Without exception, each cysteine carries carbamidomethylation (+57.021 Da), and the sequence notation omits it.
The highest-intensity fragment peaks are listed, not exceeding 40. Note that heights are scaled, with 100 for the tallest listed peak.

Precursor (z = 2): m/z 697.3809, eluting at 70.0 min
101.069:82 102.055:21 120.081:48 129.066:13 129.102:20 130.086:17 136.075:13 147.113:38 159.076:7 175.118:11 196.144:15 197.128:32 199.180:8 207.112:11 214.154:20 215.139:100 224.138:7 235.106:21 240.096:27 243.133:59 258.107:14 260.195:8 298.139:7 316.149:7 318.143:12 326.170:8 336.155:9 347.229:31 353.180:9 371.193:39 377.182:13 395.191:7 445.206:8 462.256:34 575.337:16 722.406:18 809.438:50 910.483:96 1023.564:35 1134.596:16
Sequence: LEQLTSFIDSIK
Match probability: 0.99
Mods: none
Monoisotopic mass: 1392.7500 Da
From protein: Methyl-accepting transducer domain-containing protein (HMPREF9195_00232, A0AA87NN29)
Observed mass: 1392.747 Da
Order not shown by the fragments: L1-E2
Explained peaks: y(1) at 147.113, y(2) at 260.195, y(3) at 347.229, y(4) at 462.256, y(5) at 575.337, y(6) at 722.406, y(7) at 809.438, y(8) at 910.483, y(9) at 1023.564, b(2) at 243.133, b(3) at 371.193, y(1)-H2O at 129.102, y(1)-NH3 at 130.086, y(10)-NH3 at 1134.596, b(3)-H2O at 353.180, a(2) at 215.139, int(SF-CO) at 207.112, int(SF) at 235.106, int(EQ-H2O) at 240.096, int(EQ) at 258.107, int(IDS-H2O) at 298.139, int(IDS) at 316.149, int(TSF-H2O) at 318.143, int(TSF) at 336.155, imm Q at 101.069, imm E at 102.055, imm F at 120.081

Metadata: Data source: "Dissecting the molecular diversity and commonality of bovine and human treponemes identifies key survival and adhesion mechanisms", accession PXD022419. Sample conditions: material: cell pellet. The peptides result from digestion with trypsin. The mass spectrometer used for acquisition was Q Exactive.